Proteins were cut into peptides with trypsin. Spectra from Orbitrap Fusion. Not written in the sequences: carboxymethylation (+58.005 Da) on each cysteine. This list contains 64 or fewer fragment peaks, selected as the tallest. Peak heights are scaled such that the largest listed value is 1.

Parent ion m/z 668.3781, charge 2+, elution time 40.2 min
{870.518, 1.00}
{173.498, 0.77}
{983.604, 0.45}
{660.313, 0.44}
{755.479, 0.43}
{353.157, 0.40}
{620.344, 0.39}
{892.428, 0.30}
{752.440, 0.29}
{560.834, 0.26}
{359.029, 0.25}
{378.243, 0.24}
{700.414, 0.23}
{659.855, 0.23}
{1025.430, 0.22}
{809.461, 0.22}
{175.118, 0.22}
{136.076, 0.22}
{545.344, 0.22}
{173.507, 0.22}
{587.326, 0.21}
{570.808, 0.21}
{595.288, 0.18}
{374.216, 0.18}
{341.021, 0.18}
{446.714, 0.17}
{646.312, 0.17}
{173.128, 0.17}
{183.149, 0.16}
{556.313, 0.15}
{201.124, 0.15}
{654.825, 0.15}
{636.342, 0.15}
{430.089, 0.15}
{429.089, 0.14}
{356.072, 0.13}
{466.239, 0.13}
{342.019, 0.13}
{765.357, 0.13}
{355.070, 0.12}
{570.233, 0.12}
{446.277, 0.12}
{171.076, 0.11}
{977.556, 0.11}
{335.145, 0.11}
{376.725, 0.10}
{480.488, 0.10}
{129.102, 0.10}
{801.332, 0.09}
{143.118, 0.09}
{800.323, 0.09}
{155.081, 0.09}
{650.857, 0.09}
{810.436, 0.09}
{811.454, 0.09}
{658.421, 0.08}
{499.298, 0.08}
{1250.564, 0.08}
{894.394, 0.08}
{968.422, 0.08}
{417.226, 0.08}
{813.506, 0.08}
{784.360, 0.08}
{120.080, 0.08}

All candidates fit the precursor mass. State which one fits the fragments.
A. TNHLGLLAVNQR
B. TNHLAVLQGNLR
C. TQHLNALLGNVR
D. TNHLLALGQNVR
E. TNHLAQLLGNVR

Option A: TNHLGLLAVNQR.

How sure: 0.99
Peak annotations: y1 175.118; y3 417.226; y5 587.326; y6 700.414; y7 813.506; y8 870.518; y9 983.604; y10^2 560.834; b3 353.157; b4 466.239; b6 636.342; b3-H2O 335.145; precursor-NH3^2 659.855